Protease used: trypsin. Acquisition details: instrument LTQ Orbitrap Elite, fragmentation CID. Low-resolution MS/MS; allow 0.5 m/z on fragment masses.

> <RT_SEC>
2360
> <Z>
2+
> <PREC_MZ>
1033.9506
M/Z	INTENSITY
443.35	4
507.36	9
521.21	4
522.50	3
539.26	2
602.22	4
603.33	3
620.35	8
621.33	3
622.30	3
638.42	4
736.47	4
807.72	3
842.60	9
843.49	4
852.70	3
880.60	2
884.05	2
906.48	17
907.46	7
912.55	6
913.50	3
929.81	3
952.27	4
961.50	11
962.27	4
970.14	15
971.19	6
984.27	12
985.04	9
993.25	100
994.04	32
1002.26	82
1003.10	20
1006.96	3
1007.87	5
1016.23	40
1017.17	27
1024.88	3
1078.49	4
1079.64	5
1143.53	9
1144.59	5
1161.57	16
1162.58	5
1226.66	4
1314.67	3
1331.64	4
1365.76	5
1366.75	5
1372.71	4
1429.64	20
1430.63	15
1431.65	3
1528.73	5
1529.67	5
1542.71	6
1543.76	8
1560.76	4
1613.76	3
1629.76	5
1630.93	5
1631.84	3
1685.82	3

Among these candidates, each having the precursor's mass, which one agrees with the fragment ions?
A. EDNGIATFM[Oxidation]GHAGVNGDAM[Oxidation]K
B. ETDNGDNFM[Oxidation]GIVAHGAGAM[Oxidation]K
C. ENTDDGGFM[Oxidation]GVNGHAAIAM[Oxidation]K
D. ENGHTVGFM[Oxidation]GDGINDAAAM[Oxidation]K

D: ENGHTVGFM[Oxidation]GDGINDAAAM[Oxidation]K. Number of matched b and y ions: 2 for A, 1 for B, 2 for C and 18 for D.

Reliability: 99%
Peak identities: 507.36 is y5, 736.47 is y7, 906.48 is y9, 1078.49 is y11, 1372.71 is y13, 1429.64 is y14, 1528.73 is y15, 1629.76 is y16, 884.05 is y17^2, 912.55 is y18^2, 539.26 is b5, 638.42 is b6, 842.60 is b8, 1161.57 is b11, 1331.64 is b13, 1560.76 is b15, 521.21 is b5-18, 620.35 is b6-18, 1143.53 is b11-18, 1314.67 is b13-17, 1542.71 is b15-18, 1543.76 is b15-17, 1613.76 is b16-18, 1685.82 is b17-17, 961.50 is a9, 843.49 is b8+i, 907.46 is y9+i, 1162.58 is b11+i, 1430.63 is y14+i, 1529.67 is y15+i, 1630.93 is y16+i